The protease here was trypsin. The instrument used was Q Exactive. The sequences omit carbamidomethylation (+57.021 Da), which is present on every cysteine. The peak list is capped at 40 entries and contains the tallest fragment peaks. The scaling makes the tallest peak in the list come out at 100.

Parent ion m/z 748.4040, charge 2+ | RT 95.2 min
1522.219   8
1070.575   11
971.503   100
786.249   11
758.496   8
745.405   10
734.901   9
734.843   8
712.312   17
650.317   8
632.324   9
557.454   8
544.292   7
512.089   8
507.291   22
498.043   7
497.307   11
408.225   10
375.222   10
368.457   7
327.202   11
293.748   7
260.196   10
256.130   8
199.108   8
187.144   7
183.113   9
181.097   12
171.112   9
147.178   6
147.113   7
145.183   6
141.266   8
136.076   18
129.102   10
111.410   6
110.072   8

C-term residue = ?
Lysine, symbol K.

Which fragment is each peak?
129.102 → y1-H2O
147.113 → y1
171.112 → b2
181.097 → int PT-H2O
199.108 → int PT
256.130 → int GPT
260.196 → y2
375.222 → y3
408.225 → b5-H2O
507.291 → b6-H2O
632.324 → y6
745.405 → y7
971.503 → y9
1070.575 → y10

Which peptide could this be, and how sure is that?
GLGPTVPELGAEDLK
Certainty: 99%

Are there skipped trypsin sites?
Missed cleavages: none.

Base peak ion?
m/z 971.503 represents y9, namely the last 9 residues (PELGAEDLK), charge 1+.

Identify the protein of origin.
Isochorismatase domain containing 2 (ISOC2, A0A671WEM9), residues 60 to 74.